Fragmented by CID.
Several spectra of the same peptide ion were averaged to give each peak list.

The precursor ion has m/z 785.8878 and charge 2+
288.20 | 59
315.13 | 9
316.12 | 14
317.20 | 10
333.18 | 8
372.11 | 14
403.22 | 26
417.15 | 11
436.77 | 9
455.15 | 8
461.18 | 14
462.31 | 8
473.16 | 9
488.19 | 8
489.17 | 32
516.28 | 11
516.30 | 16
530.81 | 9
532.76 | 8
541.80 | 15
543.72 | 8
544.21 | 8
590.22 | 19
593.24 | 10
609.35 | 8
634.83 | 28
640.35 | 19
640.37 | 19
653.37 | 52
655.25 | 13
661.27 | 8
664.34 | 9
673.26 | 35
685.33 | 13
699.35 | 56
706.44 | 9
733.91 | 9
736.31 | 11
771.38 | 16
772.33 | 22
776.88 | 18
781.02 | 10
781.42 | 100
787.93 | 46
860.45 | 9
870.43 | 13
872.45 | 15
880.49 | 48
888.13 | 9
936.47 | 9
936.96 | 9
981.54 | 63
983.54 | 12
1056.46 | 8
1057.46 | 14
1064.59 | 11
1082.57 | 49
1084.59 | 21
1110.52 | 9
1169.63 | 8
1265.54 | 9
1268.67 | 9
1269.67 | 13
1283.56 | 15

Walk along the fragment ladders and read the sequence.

Precursor m/z = 785.8878, charge = 2+, neutral mass = 1569.761 Da.

In the y series, reading runs from the C-terminus and begins at water plus a proton (19.018):
y2 288.20: +269.18 = possibly L/I + R
y3 403.22: +115.02 = D
y4 516.30: +113.08 = L/I
y5 653.37: +137.07 = H
y6 781.42: +128.05 = Q
y7 880.49: +99.07 = V
y8 981.54: +101.05 = T
y9 1082.57: +101.03 = T
y10 1268.67: +186.10 = W
Taking the last y ion from MH+ leaves 302.10 = residues not identified by this step

b ladder, starting at 1.007 for a proton, read from the N-terminus:
b 489.17: +488.16 = residues not identified by this step
b 590.22: +101.05 = T
b 1283.56: +693.34 = residues not identified by this step
From the last b ion up to MH+ less water: 269.20 = possibly L/I + R

Partial sequence: {302.10}WTTVQHLD{269.18}. Each L may be isoleucine.

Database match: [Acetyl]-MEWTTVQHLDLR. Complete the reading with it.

Gap 302.10 -> [Acetyl]-ME (302.094)
Gap 269.18 -> LR (269.185)
Calculated mass 1569.761 Da; observed 1569.761 Da.

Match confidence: almost certain, 99%
Fragment annotation:
* 288.20 = y2
* 316.12 = EW internal
* 403.22 = y3
* 461.18 = a3
* 489.17 = b3
* 516.30 = y4
* 541.80 = y9++
* 590.22 = b4
* 634.83 = y10++
* 653.37 = y5
* 673.26 = b5-H2O
* 699.35 = y11++
* 772.33 = b6-H2O
* 776.88 = prec-H2O++
* 781.42 = y6
* 880.49 = y7
* 981.54 = y8
* 1064.59 = y9-H2O
* 1082.57 = y9
* 1265.54 = b10-H2O
* 1268.67 = y10
* 1269.67 = y10 isotope
* 1283.56 = b10